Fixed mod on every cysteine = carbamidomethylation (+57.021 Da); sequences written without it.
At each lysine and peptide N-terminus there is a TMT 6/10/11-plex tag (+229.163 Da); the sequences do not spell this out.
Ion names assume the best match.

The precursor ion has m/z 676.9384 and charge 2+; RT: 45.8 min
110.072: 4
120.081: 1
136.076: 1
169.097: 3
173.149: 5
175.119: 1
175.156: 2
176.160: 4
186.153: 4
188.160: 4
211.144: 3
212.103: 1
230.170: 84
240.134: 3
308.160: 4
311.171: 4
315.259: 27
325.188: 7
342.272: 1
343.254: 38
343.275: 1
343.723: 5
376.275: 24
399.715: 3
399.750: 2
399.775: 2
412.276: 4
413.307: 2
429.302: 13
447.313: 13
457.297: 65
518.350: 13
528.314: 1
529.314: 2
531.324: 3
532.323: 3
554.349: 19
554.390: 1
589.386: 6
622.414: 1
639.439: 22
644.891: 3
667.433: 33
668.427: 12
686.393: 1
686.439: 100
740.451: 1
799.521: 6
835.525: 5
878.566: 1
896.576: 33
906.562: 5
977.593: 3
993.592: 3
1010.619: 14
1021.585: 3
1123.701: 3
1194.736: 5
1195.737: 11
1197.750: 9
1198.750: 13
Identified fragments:
376.275,y1 +K
447.313,y2 +A
518.350,y3 +A
589.386,y4 +A
686.439,y5 +P
343.723,y5++
799.521,y6 +L
896.576,y7 +P
1010.619,y8 +N
343.254,b1 +L
457.297,b2 +N
554.349,b3 +P
667.433,b4 +L
835.525,b6 +PA
906.562,b7 +A
977.593,b8 +A
993.592,y8-NH3
315.259,a1
429.302,a2
639.439,a4
878.566,a7
668.427,parent-NH3++
169.097,int. PA
211.144,int. PL
212.103,int. NP
240.134,int. PAA
311.171,int. PAAA
325.188,int. NPL
230.170,tag ion
Peptide: LNPLPAAAK
Match confidence: 0.99
PTMs: only the fixed ones; Molecular formula: C57[13C]8H111N13[15N]2O15; Theoretical neutral mass: 1351.8593 Da; Mass error: +2.2 ppm; Matched intensity: 84%; Backbone bonds with an ion: 8 of 8; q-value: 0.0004; Neutral mass: 1351.862 Da

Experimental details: This one is from Rattus norvegicus. Cleavage enzyme: trypsin. Which instrument and fragmentation? Q Exactive and HCD.